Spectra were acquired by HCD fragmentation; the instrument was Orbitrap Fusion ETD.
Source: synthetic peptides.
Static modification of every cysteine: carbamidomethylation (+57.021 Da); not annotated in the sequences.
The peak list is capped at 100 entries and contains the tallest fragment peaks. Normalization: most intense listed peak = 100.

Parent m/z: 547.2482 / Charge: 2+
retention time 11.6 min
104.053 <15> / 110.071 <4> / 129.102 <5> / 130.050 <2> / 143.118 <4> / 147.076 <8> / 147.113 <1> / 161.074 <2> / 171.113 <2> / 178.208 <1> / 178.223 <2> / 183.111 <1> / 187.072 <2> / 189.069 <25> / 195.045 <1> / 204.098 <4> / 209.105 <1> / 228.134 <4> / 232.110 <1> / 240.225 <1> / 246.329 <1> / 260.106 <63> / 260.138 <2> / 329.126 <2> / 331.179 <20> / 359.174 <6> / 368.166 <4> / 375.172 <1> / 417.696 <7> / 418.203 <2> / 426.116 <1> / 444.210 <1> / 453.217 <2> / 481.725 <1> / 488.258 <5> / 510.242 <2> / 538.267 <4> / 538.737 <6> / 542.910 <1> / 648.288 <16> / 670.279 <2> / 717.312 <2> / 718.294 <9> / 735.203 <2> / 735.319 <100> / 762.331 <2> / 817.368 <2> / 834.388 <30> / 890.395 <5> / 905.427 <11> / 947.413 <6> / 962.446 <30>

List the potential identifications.
MGAVSCRQGQ
Estimated confidence: 99%

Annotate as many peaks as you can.
735.32 is y6 | 260.11 is b3 | 962.45 is y9 | 834.39 is y7 | 189.07 is b2 | 331.18 is a4 | 648.29 is y5 | 104.05 is immonium M | 905.43 is y8 | 718.29 is y6-17 | 147.08 is y1 | 417.70 is y7(2+) | 947.41 is b9 | 359.17 is b4 | 538.74 is precursor-17(2+) | 488.26 is y4 | 890.40 is b8 | 143.12 is internal AV-28 | 204.10 is y2 | 228.13 is internal GAV | 368.17 is y6(2+) | 161.07 is a2 | 762.33 is b7 | 817.37 is y7-17 | 130.05 is y1-17 | 453.22 is y8(2+) | 717.31 is y6-18 | 171.11 is internal AV | 187.07 is y2-17 | 418.20 is y7(2+) M+1 | 481.73 is y9(2+) | 444.21 is y8-18(2+) | 232.11 is a3

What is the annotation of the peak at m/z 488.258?
The peak at m/z 488.258 is y4: the last 4 residues (RQGQ), charge 1+.